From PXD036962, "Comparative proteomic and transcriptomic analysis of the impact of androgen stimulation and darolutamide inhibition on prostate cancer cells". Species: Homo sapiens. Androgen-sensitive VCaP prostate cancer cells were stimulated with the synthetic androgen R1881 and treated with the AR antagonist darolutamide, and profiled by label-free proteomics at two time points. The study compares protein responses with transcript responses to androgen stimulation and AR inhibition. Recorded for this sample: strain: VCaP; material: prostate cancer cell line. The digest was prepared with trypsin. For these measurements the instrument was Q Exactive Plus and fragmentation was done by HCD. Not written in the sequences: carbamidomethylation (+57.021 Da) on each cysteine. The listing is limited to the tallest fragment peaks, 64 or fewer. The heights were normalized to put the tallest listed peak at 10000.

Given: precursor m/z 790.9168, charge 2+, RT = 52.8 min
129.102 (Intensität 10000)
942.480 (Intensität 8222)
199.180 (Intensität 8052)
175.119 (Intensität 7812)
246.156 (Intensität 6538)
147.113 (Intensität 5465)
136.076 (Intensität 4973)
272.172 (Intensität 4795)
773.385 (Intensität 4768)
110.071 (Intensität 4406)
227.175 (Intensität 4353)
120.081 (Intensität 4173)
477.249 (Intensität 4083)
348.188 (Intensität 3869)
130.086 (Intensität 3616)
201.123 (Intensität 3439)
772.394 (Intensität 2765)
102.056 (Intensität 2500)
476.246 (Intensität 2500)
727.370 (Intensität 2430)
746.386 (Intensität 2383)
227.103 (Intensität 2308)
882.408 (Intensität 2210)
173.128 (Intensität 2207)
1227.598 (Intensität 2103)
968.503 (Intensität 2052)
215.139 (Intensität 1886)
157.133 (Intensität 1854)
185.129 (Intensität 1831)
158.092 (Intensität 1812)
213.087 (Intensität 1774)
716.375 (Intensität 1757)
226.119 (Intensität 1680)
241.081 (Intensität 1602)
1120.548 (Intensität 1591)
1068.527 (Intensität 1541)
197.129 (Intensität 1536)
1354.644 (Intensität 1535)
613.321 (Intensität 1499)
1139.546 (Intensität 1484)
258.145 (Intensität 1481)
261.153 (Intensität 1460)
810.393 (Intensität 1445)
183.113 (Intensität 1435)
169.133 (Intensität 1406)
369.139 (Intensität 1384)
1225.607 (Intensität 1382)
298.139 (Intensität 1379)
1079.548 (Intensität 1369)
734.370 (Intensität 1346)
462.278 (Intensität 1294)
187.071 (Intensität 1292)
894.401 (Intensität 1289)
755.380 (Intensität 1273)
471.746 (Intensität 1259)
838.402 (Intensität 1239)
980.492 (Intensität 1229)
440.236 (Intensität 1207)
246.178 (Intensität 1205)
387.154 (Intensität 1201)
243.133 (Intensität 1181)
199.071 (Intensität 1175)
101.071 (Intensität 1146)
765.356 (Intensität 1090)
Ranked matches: {"LLEEQLQHEISNK": "99%"}
Theoretical neutral mass: 1579.8206 Da | Explained intensity: 37% | Bond coverage: 9 of 12 | From protein: Kinectin (KTN1, Q86UP2) | Organism: Homo sapiens | Residues the ladder does not order: E4-Q5, L6-Q7, H8-E9
Explained peaks: 129.10 (y(1)-H2O), 199.18 (a(2)), 147.11 (y(1)), 110.07 (immonium H), 227.18 (b(2)), 348.19 (y(3)), 130.09 (y(1)-NH3), 102.06 (immonium E), 476.25 (y(8)-NH3(2+)), 727.37 (y(6)), 968.50 (y(8)), 1120.55 (b(9)), 1354.64 (y(11)), 613.32 (b(5)), 261.15 (y(2)), 1225.61 (y(10)), 1079.55 (y(9)-NH3), 734.37 (y(12)(2+)), 838.40 (y(7)-NH3), 101.07 (immonium Q)